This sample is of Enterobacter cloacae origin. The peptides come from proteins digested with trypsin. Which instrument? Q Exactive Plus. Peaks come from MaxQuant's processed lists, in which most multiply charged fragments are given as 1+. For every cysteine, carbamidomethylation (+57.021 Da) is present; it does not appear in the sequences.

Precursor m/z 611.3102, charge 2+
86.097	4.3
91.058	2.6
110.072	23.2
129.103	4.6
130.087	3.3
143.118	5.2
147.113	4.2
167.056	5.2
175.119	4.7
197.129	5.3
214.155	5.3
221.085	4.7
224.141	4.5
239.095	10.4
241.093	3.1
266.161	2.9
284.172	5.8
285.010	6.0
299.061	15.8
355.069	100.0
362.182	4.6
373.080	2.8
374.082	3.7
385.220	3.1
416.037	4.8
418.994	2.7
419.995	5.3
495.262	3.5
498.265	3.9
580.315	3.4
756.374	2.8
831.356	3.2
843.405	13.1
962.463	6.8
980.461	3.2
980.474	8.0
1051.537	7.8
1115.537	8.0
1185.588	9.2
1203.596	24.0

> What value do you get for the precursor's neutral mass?
1220.606 Da, from (m/z − 1.00728) × 2.

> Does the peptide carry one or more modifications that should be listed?
No, nothing to report.

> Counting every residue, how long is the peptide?
It has 10 residues.

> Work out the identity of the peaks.
147.113 -> y1, 284.172 -> y2, 385.220 -> y3, 756.374 -> y6, 843.405 -> y7, 980.474 -> y8, 129.103 -> y1-18, 130.087 -> y1-17, 266.161 -> y2-18, 962.463 -> y8-18, 224.141 -> b2-18, 362.182 -> b3-17, 214.155 -> a2, 86.097 -> immonium L/I, 110.072 -> immonium H

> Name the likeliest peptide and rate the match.
QLHSWNATHK
Chance of being right: 0.99